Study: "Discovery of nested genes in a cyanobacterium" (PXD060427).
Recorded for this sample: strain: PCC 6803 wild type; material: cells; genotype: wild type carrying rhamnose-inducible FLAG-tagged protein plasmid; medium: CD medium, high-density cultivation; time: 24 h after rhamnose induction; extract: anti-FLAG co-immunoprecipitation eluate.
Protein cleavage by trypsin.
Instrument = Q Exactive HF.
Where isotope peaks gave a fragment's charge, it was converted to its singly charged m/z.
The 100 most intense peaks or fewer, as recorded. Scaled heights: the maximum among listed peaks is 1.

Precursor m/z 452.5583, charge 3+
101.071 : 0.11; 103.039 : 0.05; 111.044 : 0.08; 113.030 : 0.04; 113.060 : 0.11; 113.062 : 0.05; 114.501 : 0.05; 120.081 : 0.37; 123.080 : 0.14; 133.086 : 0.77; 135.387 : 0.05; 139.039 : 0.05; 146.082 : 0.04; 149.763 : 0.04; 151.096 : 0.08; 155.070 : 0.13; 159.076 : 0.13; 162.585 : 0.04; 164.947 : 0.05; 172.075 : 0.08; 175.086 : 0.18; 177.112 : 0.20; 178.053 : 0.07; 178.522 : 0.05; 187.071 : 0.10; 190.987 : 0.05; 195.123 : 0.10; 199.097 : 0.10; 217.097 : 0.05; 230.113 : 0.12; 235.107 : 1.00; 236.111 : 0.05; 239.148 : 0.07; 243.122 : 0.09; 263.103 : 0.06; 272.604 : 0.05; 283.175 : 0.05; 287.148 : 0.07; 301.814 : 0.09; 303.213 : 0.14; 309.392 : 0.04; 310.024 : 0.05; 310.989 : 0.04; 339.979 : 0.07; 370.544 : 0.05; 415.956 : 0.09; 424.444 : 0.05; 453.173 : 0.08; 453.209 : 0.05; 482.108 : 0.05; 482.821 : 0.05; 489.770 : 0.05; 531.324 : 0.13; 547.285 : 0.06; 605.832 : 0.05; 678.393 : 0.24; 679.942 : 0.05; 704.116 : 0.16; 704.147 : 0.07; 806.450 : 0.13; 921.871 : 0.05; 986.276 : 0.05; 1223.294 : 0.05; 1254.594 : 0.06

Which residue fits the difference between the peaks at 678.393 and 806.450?
The interval measures 128.057 and matches glutamine (Q), residue mass 128.059.

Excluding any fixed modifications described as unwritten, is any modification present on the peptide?
Negative.

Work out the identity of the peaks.
303.213: y2 +RK
531.324: y4 +LD
678.393: y5 +F
806.450: y6 +Q
489.770: y8^2 +AT
547.285: y9^2 +D
263.103: b2 +DF
235.107: a2
101.071: Q immonium
120.081: F immonium
236.111: a2 iso1

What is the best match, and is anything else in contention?
DFDATQFLDRK, 99%

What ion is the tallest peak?
Peak at m/z 235.107, assigned a2: the first 2 residues (DF), charge 1+, minus CO.